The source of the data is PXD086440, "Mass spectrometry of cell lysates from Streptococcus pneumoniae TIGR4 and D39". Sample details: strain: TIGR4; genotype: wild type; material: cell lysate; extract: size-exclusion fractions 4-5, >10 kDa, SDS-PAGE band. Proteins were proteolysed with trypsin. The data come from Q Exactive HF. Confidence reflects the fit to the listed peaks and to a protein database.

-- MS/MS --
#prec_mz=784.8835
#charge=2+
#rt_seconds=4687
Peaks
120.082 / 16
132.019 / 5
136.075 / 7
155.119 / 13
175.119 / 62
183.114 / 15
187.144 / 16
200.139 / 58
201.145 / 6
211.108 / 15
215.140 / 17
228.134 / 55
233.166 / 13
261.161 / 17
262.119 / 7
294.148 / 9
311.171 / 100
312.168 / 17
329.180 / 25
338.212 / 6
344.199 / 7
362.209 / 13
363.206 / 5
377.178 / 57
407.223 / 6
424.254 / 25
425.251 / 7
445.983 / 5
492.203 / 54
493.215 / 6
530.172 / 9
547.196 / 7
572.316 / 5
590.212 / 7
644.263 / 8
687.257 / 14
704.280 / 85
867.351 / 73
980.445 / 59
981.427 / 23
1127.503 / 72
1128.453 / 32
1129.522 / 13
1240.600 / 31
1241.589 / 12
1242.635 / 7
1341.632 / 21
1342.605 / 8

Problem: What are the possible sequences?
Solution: NLTLFLYPDDSDR (near certain)

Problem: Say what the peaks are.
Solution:
120.082	immonium F
136.075	immonium Y
175.119	y1
187.144	internal LT-CO
200.139	a2
201.145	a2 13C
211.108	b2-NH3
215.140	internal LT
228.134	b2
233.166	internal LF-CO
261.161	internal LF
311.171	b3-H2O
329.180	b3
344.199	internal TLF-H2O
362.209	internal TLF
377.178	y3
424.254	b4-H2O
492.203	y4
530.172	internal PDDSD
572.316	b5-NH3
590.212	y5-NH3
687.257	y6-NH3
704.280	y6
867.351	y7
980.445	y8
1127.503	y9
1240.600	y10
1341.632	y11

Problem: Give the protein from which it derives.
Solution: Maltodextrin phosphorylase (malP, P29849, Streptococcus pneumoniae), residues 218 to 230.

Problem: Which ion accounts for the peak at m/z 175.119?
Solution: Peak m/z 175.119 -> y1: the last residue (R), charge 1+.

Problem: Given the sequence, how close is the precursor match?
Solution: m/z (calc) = 784.8832; error = +0.4 ppm.